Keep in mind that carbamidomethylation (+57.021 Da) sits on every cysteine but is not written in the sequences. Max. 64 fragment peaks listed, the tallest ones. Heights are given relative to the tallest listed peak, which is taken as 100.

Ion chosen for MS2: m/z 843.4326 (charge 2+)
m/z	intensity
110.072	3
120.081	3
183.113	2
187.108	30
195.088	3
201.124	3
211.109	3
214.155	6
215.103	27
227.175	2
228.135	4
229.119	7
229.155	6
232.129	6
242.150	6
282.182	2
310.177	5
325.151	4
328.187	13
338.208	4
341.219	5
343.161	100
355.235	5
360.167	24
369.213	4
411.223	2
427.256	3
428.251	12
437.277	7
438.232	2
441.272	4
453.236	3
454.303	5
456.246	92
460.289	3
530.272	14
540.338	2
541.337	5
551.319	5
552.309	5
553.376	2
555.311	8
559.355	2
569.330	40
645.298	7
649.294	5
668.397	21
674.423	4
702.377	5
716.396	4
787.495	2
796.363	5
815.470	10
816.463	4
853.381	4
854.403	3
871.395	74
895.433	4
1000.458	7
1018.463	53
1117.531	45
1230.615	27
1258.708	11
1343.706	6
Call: DVQIIVFPEDGIHGF (secure, 99%)
Error: +2.7 ppm | Order not fixed by the main ion series: D1-V2, P8-E9, G11-I12, H13-F15
Ions assigned: 110.072 -> H immonium; 120.081 -> F immonium; 187.108 -> a2; 195.088 -> internal HG; 214.155 -> internal QI-CO; 215.103 -> b2; 227.175 -> internal II; 228.135 -> internal VQ; 242.150 -> internal QI; 325.151 -> b3-H2O; 341.219 -> internal VQI; 343.161 -> b3; 355.235 -> internal QII; 360.167 -> y3; 428.251 -> a4; 438.232 -> b4-H2O; 454.303 -> internal VQII; 456.246 -> b4; 530.272 -> y5; 541.337 -> a5; 551.319 -> b5-H2O; 569.330 -> b5; 645.298 -> y6; 649.294 -> internal PEDGIH; 668.397 -> b6; 815.470 -> b7; 853.381 -> y8-H2O; 871.395 -> y8; 1000.458 -> y9-H2O; 1018.463 -> y9; 1117.531 -> y10; 1230.615 -> y11; 1343.706 -> y12

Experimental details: Sampled organism(s): Homo sapiens. Fragmentation: HCD.